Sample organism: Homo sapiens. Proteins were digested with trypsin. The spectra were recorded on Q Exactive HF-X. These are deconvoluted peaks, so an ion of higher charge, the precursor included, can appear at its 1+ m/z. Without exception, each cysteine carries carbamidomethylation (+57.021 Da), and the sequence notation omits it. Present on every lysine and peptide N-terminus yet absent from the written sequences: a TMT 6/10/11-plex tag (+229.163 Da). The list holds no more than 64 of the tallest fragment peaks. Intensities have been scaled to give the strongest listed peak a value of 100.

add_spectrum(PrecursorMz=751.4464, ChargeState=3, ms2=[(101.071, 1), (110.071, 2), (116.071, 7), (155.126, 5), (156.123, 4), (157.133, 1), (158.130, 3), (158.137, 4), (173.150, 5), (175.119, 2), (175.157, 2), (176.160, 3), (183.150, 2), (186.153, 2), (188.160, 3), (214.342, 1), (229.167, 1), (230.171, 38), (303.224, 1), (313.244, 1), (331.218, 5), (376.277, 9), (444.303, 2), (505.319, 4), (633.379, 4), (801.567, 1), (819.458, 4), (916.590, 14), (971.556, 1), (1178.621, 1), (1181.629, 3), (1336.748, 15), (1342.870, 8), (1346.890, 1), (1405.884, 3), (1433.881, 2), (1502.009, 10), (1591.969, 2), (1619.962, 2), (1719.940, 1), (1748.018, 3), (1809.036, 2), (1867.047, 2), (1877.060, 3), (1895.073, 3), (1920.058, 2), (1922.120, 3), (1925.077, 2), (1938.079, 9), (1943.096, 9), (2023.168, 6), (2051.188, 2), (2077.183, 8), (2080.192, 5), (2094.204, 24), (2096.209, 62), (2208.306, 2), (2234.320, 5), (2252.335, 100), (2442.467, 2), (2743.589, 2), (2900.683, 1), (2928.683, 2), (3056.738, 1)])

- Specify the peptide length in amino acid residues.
  10 residues long.

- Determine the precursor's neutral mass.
  Take the m/z, subtract 1.00728, multiply what remains by 3, and you get 2251.317 Da.

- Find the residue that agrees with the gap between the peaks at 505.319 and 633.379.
  Observed 128.060, residue mass 128.059, matched to glutamine (Q).

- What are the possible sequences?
  #1 TIKDCKWQEK [99%]

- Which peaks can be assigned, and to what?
  m/z 376.277: y1
m/z 505.319: y2
m/z 633.379: y3
m/z 819.458: y4
m/z 1336.748: y6
m/z 1809.036: y8
m/z 1922.120: y9
m/z 331.218: b1
m/z 444.303: b2
m/z 801.567: b3
m/z 916.590: b4
m/z 1433.881: b6
m/z 1619.962: b7
m/z 1748.018: b8
m/z 1877.060: b9
m/z 303.224: a1
m/z 1405.884: a6
m/z 1591.969: a7
m/z 2252.335: precursor
m/z 101.071: imm. Q
m/z 230.171: cleaved tag

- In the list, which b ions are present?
  b1, b2, b3, b4, b6, b7, b8 and b9.

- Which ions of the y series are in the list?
  y1, y2, y3, y4, y6, y8 and y9.